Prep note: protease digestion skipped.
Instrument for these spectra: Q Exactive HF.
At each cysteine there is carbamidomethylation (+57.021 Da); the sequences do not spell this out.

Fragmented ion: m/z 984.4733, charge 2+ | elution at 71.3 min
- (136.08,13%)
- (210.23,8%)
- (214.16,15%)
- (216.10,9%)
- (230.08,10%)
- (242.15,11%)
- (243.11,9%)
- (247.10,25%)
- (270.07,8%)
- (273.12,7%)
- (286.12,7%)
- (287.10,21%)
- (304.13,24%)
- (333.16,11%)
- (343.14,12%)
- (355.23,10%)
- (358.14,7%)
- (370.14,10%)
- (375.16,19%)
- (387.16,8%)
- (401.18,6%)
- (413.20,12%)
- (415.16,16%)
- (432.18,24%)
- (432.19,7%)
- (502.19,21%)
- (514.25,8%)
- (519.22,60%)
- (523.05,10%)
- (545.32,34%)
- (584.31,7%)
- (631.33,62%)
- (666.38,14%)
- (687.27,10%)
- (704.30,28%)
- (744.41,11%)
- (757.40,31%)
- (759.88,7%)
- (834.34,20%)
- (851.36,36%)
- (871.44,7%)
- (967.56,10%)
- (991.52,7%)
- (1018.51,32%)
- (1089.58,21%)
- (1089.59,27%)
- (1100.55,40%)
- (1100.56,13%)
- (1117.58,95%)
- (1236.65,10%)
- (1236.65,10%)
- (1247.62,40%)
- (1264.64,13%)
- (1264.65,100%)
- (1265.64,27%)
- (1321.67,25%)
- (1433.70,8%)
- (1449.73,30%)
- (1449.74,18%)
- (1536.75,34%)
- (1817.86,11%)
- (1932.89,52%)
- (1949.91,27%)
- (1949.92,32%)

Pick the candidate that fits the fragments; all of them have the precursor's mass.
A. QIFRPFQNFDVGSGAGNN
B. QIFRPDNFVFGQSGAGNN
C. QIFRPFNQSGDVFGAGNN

(B)

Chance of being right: 99%
Peak labels: 214.16 = a2 | 216.10 = internal QS | 230.08 = y2-NH3 | 242.15 = b2 | 243.11 = internal AGN | 247.10 = y2 | 273.12 = internal GQS | 286.12 = y3-H2O | 287.10 = y3-NH3 | 304.13 = y3 | 333.16 = internal FGQ | 358.14 = y4-NH3 | 375.16 = y4 | 415.16 = y5-NH3 | 432.18 = y5 | 502.19 = y6-NH3 | 519.22 = y6 | 545.32 = b4 | 687.27 = y8-NH3 | 704.30 = y8 | 757.40 = b6 | 759.88 = b13-H2O²⁺ | 834.34 = y9-NH3 | 851.36 = y9 | 871.44 = b7 | 1018.51 = b8 | 1089.59 = a9 | 1100.55 = b9-NH3 | 1117.58 = b9 | 1236.65 = a10 | 1247.62 = b10-NH3 | 1264.65 = b10 | 1265.64 = b10 13C | 1321.67 = b11 | 1449.73 = b12 | 1536.75 = b13 | 1817.86 = b17-H2O